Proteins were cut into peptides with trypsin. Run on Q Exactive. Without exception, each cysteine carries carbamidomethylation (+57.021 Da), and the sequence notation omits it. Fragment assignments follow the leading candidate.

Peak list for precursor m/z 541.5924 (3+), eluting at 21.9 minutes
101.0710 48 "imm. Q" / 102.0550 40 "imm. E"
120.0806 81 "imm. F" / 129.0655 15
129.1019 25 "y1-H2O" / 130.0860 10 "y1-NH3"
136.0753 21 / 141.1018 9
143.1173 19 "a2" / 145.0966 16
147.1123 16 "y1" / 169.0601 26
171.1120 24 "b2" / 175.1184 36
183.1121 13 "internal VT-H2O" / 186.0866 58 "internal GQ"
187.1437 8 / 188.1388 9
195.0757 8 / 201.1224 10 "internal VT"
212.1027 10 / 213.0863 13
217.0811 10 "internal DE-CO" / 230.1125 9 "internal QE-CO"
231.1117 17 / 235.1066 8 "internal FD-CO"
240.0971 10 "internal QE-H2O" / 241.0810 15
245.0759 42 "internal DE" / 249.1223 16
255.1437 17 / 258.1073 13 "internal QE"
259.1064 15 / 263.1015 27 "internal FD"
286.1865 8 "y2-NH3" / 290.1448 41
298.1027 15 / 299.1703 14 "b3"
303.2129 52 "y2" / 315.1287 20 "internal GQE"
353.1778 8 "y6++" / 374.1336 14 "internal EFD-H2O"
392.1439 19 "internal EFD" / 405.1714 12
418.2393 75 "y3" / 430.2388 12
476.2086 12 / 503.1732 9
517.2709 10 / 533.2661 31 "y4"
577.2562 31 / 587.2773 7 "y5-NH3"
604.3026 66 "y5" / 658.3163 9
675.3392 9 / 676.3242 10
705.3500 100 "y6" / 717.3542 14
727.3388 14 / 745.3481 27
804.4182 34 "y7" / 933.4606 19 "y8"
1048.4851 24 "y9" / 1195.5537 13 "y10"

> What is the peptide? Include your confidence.
* LGQEFDEVTADDRK (0.99)